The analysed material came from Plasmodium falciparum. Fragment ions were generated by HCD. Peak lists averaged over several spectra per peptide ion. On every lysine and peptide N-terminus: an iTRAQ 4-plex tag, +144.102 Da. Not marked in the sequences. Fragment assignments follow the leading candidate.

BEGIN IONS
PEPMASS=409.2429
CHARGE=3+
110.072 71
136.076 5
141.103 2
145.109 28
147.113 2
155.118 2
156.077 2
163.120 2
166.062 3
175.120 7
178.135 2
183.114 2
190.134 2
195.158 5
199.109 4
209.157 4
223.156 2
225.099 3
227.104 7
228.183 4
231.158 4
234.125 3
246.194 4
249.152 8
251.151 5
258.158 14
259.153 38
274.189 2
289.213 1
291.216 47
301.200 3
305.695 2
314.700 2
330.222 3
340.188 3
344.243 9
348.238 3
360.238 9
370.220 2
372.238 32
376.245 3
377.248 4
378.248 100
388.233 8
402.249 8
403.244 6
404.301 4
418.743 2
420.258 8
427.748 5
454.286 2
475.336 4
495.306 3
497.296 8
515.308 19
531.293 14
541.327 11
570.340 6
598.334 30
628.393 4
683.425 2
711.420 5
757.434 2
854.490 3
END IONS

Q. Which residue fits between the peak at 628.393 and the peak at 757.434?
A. Taking the difference yields 129.041, in agreement with glutamate (E), residue mass 129.043.

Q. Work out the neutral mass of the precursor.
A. First m/z − 1.00728, then × 3: 1224.707 Da.

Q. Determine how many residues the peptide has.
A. It contains 8 residues.

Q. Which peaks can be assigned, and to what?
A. 291.216 is y1, 378.248 is y2, 515.308 is y3, 258.158 is y3 2+, 628.393 is y4, 314.700 is y4 2+, 757.434 is y5, 854.490 is y6, 427.748 is y6 2+, 259.153 is b1, 372.238 is b2, 598.334 is b4, 711.420 is b5, 274.189 is y1-NH3, 360.238 is y2-H2O, 497.296 is y3-H2O, 249.152 is y3-H2O 2+, 305.695 is y4-H2O 2+, 370.220 is y5-H2O 2+, 418.743 is y6-H2O 2+, 231.158 is a1, 344.243 is a2, 570.340 is a4, 683.425 is a5, 403.244 is precursor-H2O 3+, 199.109 is internal PE-CO, 223.156 is internal LH-CO, 225.099 is internal HS, 227.104 is internal PE, 251.151 is internal LH, 340.188 is internal IPE, 110.072 is imm. H, 145.109 is cleaved tag

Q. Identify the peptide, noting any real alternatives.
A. NIPELHSK (almost certain)

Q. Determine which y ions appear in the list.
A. y1, y2, y3, y4, y5 and y6.